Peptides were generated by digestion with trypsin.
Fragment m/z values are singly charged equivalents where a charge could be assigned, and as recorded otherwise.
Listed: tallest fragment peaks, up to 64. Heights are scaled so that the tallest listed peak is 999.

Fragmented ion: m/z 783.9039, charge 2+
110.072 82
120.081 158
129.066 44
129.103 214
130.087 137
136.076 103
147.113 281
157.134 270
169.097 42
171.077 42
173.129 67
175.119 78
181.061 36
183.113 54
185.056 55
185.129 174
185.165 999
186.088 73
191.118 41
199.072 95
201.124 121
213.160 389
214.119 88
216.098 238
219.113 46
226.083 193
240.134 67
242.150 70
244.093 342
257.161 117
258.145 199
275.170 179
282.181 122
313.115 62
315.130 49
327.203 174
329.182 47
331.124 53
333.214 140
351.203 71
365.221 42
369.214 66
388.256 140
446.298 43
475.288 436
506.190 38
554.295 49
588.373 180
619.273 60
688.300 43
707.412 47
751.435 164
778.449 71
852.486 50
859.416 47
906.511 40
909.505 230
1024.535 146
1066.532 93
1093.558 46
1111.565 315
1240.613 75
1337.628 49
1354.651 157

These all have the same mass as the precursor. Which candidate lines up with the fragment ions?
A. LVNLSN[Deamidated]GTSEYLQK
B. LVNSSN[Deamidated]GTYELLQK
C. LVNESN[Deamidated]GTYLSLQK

LVNESN[Deamidated]GTYLSLQK, candidate C. b and y ions matched in the spectrum: 7 for A, 8 for B and 14 for C.

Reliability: almost certain
Ions assigned: [(129.10, "y1-H2O"), (130.09, "y1-NH3"), (136.08, "Y immonium"), (147.11, "y1"), (173.13, "internal LS-CO"), (183.11, "internal LS-H2O"), (185.17, "a2"), (201.12, "internal LS"), (213.16, "b2"), (214.12, "internal VN"), (216.10, "internal NE-CO"), (226.08, "internal NE-H2O"), (242.15, "internal LQ"), (244.09, "internal NE"), (257.16, "y2-H2O"), (258.15, "y2-NH3"), (275.17, "y2"), (313.12, "internal NES-H2O"), (327.20, "b3"), (329.18, "internal SLQ"), (331.12, "internal NES"), (388.26, "y3"), (475.29, "y4"), (588.37, "y5"), (751.44, "y6"), (852.49, "y7"), (909.51, "y8"), (1024.54, "y9"), (1093.56, "y10-H2O"), (1111.57, "y10"), (1240.61, "y11"), (1337.63, "y12-NH3"), (1354.65, "y12")]